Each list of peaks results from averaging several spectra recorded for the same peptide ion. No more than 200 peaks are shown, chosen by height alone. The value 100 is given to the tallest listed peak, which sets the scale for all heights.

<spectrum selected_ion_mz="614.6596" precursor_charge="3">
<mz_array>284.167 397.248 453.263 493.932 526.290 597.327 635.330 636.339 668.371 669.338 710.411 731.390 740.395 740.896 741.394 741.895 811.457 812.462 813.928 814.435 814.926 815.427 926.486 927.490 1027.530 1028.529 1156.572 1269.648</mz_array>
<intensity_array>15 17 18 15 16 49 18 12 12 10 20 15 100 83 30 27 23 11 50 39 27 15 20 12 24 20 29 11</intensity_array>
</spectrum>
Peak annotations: 740.395 (y13^2); 740.896 (y13^2 M+1); 813.928 (y14^2); 597.327 (y5); 814.435 (y14^2 M+1); 741.394 (y13^2 M+2); 1156.572 (y10); 741.895 (y13^2 M+3); 814.926 (y14^2 M+2); 1027.530 (y9); 811.457 (y7); 926.486 (y8); 710.411 (y6); 1028.529 (y9 M+1); 635.330 (y11^2); 453.263 (int(PLIE)); 397.248 (y3); 526.290 (y4); 815.427 (y14^2 M+3); 493.932 (y13^3); 284.167 (y2); 731.390 (y13-H2O^2); 927.490 (y8 M+1); 668.371 (b6-H2O); 1269.648 (y11); 812.462 (y7 M+1); 669.338 (int(PLIETD))
Top candidate: NTFPLIETDTLAEIHK, 0.99
Chemical formula: C83H132N20O27
Share of listed intensity explained: 98%
Protein match: DIMBOA UDP-glucosyltransferase BX9 (BX9, B4G072)
Order not fixed by the main ion series: N1-T2, P4-L5, H15-K16

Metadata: The sample was obtained from Zea mays. The technique used to fragment the peptides was CID.